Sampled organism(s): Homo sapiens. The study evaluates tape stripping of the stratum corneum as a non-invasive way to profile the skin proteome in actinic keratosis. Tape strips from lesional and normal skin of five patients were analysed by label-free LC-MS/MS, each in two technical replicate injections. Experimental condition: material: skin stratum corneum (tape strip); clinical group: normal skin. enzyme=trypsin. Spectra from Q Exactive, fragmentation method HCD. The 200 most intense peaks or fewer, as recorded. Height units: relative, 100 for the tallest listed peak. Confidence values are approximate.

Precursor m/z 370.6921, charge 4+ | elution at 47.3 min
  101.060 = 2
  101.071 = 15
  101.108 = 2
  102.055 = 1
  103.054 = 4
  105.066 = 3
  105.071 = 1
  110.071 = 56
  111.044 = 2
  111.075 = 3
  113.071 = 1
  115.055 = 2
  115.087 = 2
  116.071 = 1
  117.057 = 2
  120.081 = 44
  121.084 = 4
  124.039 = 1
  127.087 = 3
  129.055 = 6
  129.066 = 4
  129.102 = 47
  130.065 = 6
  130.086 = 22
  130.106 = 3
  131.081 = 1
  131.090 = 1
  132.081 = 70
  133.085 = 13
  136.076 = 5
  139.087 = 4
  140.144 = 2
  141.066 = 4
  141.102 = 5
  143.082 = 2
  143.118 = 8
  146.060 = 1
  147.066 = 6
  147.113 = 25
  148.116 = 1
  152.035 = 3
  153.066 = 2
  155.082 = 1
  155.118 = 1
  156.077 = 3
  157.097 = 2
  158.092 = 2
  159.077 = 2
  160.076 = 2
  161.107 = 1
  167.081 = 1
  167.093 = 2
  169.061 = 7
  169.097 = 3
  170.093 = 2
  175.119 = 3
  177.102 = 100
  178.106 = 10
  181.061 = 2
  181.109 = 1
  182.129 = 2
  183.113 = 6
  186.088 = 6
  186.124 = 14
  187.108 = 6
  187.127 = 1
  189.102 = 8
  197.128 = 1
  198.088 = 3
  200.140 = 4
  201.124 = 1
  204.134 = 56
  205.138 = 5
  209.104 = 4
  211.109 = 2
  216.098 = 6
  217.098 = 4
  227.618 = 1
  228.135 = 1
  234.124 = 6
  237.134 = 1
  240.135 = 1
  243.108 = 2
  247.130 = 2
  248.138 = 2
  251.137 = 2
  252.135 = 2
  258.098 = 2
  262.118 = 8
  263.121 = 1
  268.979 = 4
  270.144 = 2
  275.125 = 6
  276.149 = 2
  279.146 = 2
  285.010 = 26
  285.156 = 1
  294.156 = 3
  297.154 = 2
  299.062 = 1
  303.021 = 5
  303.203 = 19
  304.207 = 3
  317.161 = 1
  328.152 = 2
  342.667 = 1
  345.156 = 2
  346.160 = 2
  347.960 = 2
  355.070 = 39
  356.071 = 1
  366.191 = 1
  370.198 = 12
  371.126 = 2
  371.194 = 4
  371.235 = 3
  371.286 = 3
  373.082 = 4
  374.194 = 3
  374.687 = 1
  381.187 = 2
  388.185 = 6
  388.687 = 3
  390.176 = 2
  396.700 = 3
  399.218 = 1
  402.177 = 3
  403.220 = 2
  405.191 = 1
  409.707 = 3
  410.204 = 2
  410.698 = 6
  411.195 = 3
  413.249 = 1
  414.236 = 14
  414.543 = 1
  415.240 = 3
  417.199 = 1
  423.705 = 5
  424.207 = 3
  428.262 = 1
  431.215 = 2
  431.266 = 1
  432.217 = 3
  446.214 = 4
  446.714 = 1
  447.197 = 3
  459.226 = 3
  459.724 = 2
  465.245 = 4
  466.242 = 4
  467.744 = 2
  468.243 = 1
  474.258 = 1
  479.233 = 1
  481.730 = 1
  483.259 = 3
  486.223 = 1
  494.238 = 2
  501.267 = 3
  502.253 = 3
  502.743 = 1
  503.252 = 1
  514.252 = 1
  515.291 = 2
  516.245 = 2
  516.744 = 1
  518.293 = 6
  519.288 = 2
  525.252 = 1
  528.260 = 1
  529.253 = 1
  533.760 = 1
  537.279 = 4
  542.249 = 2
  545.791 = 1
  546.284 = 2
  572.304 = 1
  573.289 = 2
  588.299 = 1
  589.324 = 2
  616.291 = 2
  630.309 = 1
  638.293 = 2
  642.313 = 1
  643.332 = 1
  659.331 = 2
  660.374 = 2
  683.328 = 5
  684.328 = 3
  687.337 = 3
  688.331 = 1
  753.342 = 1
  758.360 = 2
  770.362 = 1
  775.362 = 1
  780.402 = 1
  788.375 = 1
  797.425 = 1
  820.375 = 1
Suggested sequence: [+57.0215]-FGQGVHHAASQVGK (prob. 0.70)
Fragment ions:
101.071,imm Q
101.108,imm K
110.071,imm H
111.075,imm H+i
115.087,int. AA-CO
120.081,imm F
121.084,imm F+i
129.102,y1-H2O
130.086,y1-NH3
130.106,y1-H2O+i
131.081,int. AS-CO
131.090,y1-NH3+i
141.066,int. AS-H2O
143.082,int. AA
147.113,y1
148.116,y1+i
157.097,int. GV
158.092,int. GQ-CO
159.077,int. AS
177.102,a1
178.106,a1+i
181.109,int. HA-CO
186.088,int. GQ
186.124,y2-H2O
187.108,y2-NH3
187.127,y2-H2O+i
198.088,int. SQ-H2O
200.140,int. QV-CO
204.134,y2
205.138,y2+i
209.104,int. HA
216.098,int. SQ
228.135,int. QV
234.124,a2
237.134,int. VH
243.108,int. GQG
247.130,int. HH-CO
251.137,y5-NH3^2
262.118,b2
263.121,b2+i
275.125,int. HH
285.156,int. QGV
294.156,int. GVH
303.203,y3
304.207,y3+i
346.160,int. HHA
366.191,p-H2O^4
374.194,int. VHH
390.176,b3
399.218,y8^2
402.177,b7-NH3^2
410.698,b7^2
411.195,b7^2+i
413.249,y4-H2O
414.236,y4-NH3
415.240,y4-NH3+i
417.199,int. HHAA
431.215,int. GVHH
431.266,y4
446.214,b8^2
446.714,b8^2+i
447.197,b4
459.226,y9-NH3^2
459.724,y9-NH3^2+i
467.744,y9^2
468.243,y9^2+i
481.730,b9^2
501.267,y5-NH3
516.245,b10-H2O^2
516.744,b10-H2O^2+i
518.293,y5
525.252,b10^2
528.260,b5-H2O
537.279,y11-NH3^2
545.791,y11^2
572.304,y6-NH3
589.324,y6
630.309,b12-NH3^2
643.332,y7-NH3
660.374,y7
683.328,b6
684.328,b6+i
780.402,y8-NH3
797.425,y8
820.375,b7